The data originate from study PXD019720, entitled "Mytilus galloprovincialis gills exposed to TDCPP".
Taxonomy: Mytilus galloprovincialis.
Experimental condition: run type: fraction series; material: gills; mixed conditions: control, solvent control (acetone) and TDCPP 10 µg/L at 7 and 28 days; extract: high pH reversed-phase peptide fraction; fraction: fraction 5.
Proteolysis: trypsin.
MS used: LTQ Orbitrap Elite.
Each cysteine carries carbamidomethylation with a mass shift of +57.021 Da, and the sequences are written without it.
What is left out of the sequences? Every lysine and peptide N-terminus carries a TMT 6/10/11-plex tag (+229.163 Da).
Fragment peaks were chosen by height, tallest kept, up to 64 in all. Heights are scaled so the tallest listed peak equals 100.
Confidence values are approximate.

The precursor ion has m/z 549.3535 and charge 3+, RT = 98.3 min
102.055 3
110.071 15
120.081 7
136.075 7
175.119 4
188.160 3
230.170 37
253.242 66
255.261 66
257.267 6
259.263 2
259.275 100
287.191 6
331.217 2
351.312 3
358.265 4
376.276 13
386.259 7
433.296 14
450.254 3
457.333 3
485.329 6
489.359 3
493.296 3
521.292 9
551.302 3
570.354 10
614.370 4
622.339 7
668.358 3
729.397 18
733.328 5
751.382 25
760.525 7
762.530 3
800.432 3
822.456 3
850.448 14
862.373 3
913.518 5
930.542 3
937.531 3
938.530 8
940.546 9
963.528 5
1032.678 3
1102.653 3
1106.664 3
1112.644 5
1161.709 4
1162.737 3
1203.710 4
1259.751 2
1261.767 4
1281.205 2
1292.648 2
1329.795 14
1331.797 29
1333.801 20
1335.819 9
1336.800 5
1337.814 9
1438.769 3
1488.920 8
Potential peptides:
1. GVVEDALKK (very likely, 90%)
PTMs: only the fixed ones
Error: +0.2 ppm
Intensity explained: 17%
Bond coverage: 8 of 8
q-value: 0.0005
From protein: Lipopolysaccharide-binding protein (MGAL_10B017390, A0A8B6E9N0)
Location: 212-220
Species: Mytilus galloprovincialis
What each peak is:
102.055,imm(E)
230.170,tag ion
287.191,b1
358.265,a2
376.276,y1
386.259,b2
457.333,a3
485.329,b3
614.370,b4
729.397,b5
800.432,b6
913.518,b7
1032.678,y5
Further peaks fit a co-eluting peptide: GYAFIEYEHER (3+), giving y1 175.119, b2 450.254, b3 521.292, b4 668.358, y5 733.328, y6 862.373